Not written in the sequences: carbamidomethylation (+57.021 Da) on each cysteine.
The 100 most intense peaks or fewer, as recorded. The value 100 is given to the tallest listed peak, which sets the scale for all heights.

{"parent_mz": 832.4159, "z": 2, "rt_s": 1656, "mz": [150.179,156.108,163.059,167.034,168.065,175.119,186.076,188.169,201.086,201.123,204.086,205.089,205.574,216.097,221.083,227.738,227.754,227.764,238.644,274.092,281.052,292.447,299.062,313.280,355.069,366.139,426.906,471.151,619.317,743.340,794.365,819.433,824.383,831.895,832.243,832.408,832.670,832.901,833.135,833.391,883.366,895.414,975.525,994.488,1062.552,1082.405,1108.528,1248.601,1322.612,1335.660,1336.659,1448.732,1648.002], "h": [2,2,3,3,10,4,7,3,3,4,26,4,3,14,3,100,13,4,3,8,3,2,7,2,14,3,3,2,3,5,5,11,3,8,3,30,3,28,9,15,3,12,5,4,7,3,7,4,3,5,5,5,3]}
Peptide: SQISADSGVSLASASQR
Assignment confidence: 0.99
Alternative assignments: -
Elemental formula: C66H114N22O28 | Matched intensity: 13%
Identified fragments: y1 = 175.119, b2 = 216.097, y6 = 619.317, y8 = 819.433, y10 = 975.525, y11 = 1062.552, y14 = 1335.660, y14 M+1 = 1336.659, y15 = 1448.732

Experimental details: For digestion, trypsin was used. Peptide fragmentation: HCD.